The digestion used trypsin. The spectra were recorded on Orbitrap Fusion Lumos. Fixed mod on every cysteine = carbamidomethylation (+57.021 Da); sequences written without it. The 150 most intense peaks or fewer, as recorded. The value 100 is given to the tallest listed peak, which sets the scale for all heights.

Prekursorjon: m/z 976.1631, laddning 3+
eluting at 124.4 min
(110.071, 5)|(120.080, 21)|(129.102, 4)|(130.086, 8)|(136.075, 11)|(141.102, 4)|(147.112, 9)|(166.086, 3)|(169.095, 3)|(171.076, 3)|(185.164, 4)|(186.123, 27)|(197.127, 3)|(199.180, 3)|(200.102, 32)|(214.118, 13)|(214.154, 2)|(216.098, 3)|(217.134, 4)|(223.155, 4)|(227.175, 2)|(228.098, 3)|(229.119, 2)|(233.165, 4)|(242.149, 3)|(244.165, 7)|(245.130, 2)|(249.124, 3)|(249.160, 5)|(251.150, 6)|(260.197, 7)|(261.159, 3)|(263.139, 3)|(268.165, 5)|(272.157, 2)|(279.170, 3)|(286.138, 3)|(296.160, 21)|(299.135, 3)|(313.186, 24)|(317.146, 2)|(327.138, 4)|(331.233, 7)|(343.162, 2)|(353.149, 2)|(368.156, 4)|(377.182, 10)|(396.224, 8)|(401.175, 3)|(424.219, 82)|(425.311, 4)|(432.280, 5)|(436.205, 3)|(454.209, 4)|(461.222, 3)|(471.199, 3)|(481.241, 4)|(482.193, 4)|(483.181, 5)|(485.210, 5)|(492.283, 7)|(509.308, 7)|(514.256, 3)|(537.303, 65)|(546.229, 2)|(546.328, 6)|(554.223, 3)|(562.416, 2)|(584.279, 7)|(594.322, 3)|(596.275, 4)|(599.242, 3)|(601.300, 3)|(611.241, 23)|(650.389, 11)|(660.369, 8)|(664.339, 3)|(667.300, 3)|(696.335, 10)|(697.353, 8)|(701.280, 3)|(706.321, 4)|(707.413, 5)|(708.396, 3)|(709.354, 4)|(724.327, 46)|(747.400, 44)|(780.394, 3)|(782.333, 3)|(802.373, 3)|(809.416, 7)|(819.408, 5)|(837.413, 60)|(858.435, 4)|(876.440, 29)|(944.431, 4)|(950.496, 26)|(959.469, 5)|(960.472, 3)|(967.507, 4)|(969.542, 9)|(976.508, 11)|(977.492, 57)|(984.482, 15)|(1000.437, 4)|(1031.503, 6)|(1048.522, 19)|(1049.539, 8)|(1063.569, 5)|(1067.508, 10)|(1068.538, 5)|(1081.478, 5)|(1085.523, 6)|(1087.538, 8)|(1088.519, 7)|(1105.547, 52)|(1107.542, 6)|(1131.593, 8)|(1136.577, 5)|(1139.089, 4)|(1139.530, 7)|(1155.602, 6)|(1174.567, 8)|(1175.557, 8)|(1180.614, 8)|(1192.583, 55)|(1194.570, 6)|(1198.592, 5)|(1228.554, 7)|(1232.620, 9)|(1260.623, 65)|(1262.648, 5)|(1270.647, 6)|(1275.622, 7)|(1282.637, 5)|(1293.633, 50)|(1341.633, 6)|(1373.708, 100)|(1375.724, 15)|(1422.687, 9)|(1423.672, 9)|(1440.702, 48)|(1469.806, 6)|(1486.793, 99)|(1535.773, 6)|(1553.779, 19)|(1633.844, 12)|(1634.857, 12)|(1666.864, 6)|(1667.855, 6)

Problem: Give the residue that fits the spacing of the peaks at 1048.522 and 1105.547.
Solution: The spacing comes out at 57.025. That corresponds to glycine (G), residue mass 57.021.

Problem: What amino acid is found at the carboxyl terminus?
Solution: K (lysine).

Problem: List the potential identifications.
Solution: (pyro)-QIAQLLGADTHEIIFTSGATESNNTAIK, near certain

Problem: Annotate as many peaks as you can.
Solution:
m/z 110.07: Imm-H
m/z 120.08: Imm-F
m/z 129.10: y1-18
m/z 130.09: y1-17
m/z 147.11: y1
m/z 197.13: a2
m/z 199.18: int LL-28
m/z 200.10: int AQ
m/z 214.15: int QL-28
m/z 216.10: int NT
m/z 227.18: int LL
m/z 233.17: int IF-28
m/z 242.15: int QL
m/z 249.12: int FT
m/z 260.20: y2
m/z 261.16: int IF
m/z 268.17: a3
m/z 296.16: b3
m/z 313.19: int IAQ
m/z 317.15: int TSGA
m/z 331.23: y3
m/z 368.16: int THE
m/z 396.22: a4
m/z 401.18: int NNTA
m/z 424.22: b4
m/z 432.28: y4
m/z 481.24: int THEI
m/z 483.18: int DTHE
m/z 509.31: a5
m/z 537.30: b5
m/z 546.33: y5
m/z 650.39: b6
m/z 660.37: y6
m/z 707.41: b7
m/z 747.40: y7
m/z 858.44: y8-18
m/z 876.44: y8
m/z 959.47: y9-18
m/z 960.47: y9-18+i
m/z 1031.50: y10-17
m/z 1048.52: y10
m/z 1087.54: y11-18
m/z 1088.52: y11-17
m/z 1105.55: y11
m/z 1131.59: b11
m/z 1174.57: y12-18
m/z 1175.56: y12-17
m/z 1192.58: y12
m/z 1232.62: a12
m/z 1260.62: b12
m/z 1275.62: y13-18
m/z 1293.63: y13
m/z 1373.71: b13
m/z 1422.69: y14-18
m/z 1423.67: y14-17
m/z 1440.70: y14
m/z 1486.79: b14
m/z 1535.77: y15-18
m/z 1553.78: y15
m/z 1633.84: b15
m/z 1634.86: b15+i
m/z 1666.86: y16
m/z 1667.86: y16+i